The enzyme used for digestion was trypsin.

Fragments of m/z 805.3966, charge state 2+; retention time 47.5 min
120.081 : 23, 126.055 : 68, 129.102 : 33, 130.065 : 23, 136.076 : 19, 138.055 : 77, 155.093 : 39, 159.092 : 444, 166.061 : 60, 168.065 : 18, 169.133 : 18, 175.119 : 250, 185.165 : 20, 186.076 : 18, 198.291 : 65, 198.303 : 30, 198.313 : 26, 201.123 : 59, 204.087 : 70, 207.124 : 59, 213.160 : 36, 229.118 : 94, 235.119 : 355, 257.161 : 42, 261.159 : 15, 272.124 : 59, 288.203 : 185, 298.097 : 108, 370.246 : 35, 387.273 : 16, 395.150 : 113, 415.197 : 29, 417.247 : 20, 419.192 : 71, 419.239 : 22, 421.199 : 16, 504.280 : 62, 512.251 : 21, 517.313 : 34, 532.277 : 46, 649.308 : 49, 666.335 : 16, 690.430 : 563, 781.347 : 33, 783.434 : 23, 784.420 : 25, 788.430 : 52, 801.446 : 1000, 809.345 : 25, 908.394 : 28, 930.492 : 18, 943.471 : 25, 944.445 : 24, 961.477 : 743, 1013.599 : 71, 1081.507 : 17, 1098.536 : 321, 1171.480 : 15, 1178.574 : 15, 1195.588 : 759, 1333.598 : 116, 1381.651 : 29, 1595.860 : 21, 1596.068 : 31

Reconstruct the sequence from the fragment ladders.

The precursor sits at m/z 805.3966 with charge 2+, so the neutral mass is 1608.779 Da.

We read the y series from the C-terminus, starting from water plus a proton (19.018):
y1 175.119: +156.101 = R
y2 288.203: +113.084 = L/I
y3 417.247: +129.044 = E
y4 504.280: +87.033 = S
y? 801.446: +297.166 = a gap that this step does not resolve
y? 961.477: +160.031 = C(+57.02)
y? 1098.536: +137.059 = H
y? 1195.588: +97.052 = P
Remaining mass between the last y ion and MH+: 414.20 = a gap that this step does not resolve

The b ions, taken from the N-terminus, build up from a proton (1.007):
b2 229.118: +228.111 = possibly D + L/I, or E + V, or M + P (order not shown)
b3 415.197: +186.079 = W
b4 512.251: +97.054 = P
b5 649.308: +137.057 = H
b6 809.345: +160.037 = C(+57.02)

These singly charged ions give only part of the sequence: <gap 228.111>WPHC[Carbamidomethyl]<gap 297.166>SELR. Read L as L or I.

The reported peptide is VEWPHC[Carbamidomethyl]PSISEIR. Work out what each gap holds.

VE accounts for the 228.111 gap (calc. 228.111).
PSI accounts for the 297.166 gap (calc. 297.169).
Peptide mass: 1608.772 Da (calculated).

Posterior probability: 99%
Peak annotations:
| m/z | ion |
|---|---|
| 159.092 | imm. W |
| 175.119 | y1 |
| 201.123 | a2 |
| 207.124 | internal PH-CO |
| 229.118 | b2 |
| 235.119 | internal PH |
| 288.203 | y2 |
| 298.097 | internal HC[Carbamidomethyl] |
| 395.150 | internal PHC[Carbamidomethyl] |
| 415.197 | b3 |
| 417.247 | y3 |
| 421.199 | internal WPH |
| 504.280 | y4 |
| 512.251 | b4 |
| 649.308 | b5 |
| 781.347 | a6 |
| 783.434 | y7-H2O |
| 784.420 | y7-NH3 |
| 801.446 | y7 |
| 809.345 | b6 |
| 943.471 | y8-H2O |
| 944.445 | y8-NH3 |
| 961.477 | y8 |
| 1081.507 | y9-NH3 |
| 1098.536 | y9 |
| 1195.588 | y10 |